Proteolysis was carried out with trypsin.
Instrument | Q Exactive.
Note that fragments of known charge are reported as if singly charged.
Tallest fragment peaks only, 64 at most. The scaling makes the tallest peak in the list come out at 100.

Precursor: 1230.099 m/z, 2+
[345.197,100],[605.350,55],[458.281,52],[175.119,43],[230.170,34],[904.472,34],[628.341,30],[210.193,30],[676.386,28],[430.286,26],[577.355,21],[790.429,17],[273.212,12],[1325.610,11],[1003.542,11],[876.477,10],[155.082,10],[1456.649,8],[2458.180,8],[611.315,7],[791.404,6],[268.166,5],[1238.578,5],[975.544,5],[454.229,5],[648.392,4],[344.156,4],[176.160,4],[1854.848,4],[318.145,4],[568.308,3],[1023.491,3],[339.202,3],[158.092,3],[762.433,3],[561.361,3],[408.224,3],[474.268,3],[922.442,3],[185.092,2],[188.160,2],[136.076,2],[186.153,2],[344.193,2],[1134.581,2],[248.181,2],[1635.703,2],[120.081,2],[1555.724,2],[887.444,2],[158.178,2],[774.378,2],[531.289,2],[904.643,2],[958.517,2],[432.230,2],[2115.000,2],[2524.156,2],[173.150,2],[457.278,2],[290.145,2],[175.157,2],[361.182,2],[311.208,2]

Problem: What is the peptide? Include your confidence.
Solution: [TMT6plex]-DLFANNVMSGGTTMYPGIADR 0.99

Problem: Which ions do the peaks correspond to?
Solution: 175.119 [y1+], 290.145 [y2+], 361.182 [y3+], 474.268 [y4+], 531.289 [y5+], 628.341 [y6+], 791.404 [y7+], 922.442 [y8+], 1023.491 [y9+], 1238.578 [y12+], 1325.610 [y13+], 1456.649 [y14+], 1555.724 [y15+], 1854.848 [y18+], 2115.000 [y20+], 345.197 [b1+], 458.281 [b2+], 605.350 [b3+], 676.386 [b4+], 790.429 [b5+], 904.472 [b6+], 1003.542 [b7+], 1134.581 [b8+], 158.092 [y1-NH3+], 344.156 [y3-NH3+], 611.315 [y6-NH3+], 774.378 [y7-NH3+], 887.444 [b6-NH3+], 430.286 [a2+], 577.355 [a3+], 648.392 [a4+], 762.433 [a5+], 876.477 [a6+], 975.544 [a7+], 155.082 [int(PG)], 268.166 [int(PGI)], 318.145 [int(YPG)], 339.202 [int(PGIA)], 454.229 [int(PGIAD)], 120.081 [imm F], 136.076 [imm Y], 230.170 [tag ion]

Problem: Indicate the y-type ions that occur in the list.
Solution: y1, y2, y3, y4, y5, y6, y7, y8, y9, y12, y13, y14, y15, y18 and y20.

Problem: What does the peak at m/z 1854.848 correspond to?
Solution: The peak at m/z 1854.848 is the ion y18+, which here means the last 18 residues (ANNVMSGGTTMYPGIADR), charge 1+.

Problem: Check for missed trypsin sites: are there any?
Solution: There are none.

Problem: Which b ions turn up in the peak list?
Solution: b1, b2, b3, b4, b5, b6, b7 and b8.